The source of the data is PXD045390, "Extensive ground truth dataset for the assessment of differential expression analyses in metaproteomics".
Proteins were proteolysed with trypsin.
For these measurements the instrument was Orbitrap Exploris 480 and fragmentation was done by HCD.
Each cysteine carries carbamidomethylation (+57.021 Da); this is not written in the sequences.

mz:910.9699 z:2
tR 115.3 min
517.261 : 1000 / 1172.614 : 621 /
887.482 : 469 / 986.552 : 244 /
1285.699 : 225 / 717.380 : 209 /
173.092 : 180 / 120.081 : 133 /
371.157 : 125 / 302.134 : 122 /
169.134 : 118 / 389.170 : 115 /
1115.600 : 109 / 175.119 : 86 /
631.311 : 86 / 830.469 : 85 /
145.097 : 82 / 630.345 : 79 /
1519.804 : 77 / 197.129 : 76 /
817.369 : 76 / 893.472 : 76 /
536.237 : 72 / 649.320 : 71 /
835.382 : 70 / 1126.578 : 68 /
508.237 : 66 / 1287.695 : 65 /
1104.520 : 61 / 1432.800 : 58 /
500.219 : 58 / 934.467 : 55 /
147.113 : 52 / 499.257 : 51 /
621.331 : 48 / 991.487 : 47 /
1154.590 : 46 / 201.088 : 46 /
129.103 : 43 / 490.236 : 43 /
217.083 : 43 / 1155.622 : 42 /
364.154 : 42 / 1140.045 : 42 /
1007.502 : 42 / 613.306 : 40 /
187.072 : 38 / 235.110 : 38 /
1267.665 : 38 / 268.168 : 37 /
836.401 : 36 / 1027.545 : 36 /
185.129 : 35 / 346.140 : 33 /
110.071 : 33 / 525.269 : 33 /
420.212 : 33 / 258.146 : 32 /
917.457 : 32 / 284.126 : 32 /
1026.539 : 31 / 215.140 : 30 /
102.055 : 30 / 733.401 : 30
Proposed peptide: TAESFLGEVGLSIPSGEK
Confidence in the match: 0.99
Could also be: none
Calculated monoisotopic mass: 1819.9204 Da; Mass error: +2.7 ppm; Share of listed intensity explained: 78%; Backbone bonds with an ion: 14 of 17; Residues the ladder does not order: T1-A2, S15-E17
Assignments: 102.06 = imm E | 120.08 = imm F | 129.10 = y_1-H2O+ | 145.10 = a_2+ | 147.11 = y_1+ | 173.09 = b_2+ | 187.07 = internal-GE | 201.09 = internal-AE | 217.08 = internal-ES | 235.11 = internal-SF | 258.15 = y_2-H2O+ | 284.13 = b_3-H2O+ | 302.13 = b_3+ | 371.16 = b_4-H2O+ | 389.17 = b_4+ | 420.21 = y_4+ | 499.26 = y_5-H2O+ | 508.24 = a_5+ | 517.26 = y_5+ | 536.24 = b_5+ | 630.35 = y_6+ | 631.31 = b_6-H2O+ | 649.32 = b_6+ | 717.38 = y_7+ | 817.37 = b_8-H2O+ | 830.47 = y_8+ | 835.38 = b_8+ | 887.48 = y_9+ | 934.47 = b_9+ | 986.55 = y_10+ | 991.49 = b_10+ | 1115.60 = y_11+ | 1154.59 = y_12-H2O+ | 1172.61 = y_12+ | 1285.70 = y_13+ | 1519.80 = y_15+